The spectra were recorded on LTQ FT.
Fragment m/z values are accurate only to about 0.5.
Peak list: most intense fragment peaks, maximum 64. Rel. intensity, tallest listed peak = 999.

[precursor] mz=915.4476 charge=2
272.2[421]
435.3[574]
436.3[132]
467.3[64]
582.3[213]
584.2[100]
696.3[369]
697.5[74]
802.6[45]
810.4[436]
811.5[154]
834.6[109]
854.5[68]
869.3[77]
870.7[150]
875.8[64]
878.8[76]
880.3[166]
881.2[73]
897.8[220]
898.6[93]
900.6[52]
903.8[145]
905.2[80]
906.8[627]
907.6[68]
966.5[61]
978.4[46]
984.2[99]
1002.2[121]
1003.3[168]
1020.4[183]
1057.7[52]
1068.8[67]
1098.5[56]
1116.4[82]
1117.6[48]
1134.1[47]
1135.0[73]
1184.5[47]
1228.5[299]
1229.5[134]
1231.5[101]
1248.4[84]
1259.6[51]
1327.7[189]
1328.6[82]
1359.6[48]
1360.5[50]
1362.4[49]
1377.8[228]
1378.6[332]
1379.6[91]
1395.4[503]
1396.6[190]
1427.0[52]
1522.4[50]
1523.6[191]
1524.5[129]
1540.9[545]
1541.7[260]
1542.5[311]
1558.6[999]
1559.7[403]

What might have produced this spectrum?
VDGP(+15.99)VDPPAAT(+79.97)VLPMVR - fairly high or VDGPVDP(+15.99)PAAT(+79.97)VLPMVR - very low

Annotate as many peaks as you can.
y8 966.5; y11 1231.5; y14 1558.6; b3 272.2; b7 696.3; b11 1116.4; y9-NH3 1020.4; b5-NH3 467.3; b11-H2O 1098.5; b14-H3PO4 1327.7; p-H2O^2 906.8; y14 isotope 1559.7

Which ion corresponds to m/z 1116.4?
m/z 1116.4: b11, the first 11 residues (VDGPVDPPAAT), charge 1+.

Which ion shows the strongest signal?
You are looking at y14 at m/z 1558.6, which corresponds to the last 14 residues (PVDPPAATVLPMVR), charge 1+.

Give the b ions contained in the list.
b3, b7 and b11.

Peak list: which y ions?
y8, y11 and y14.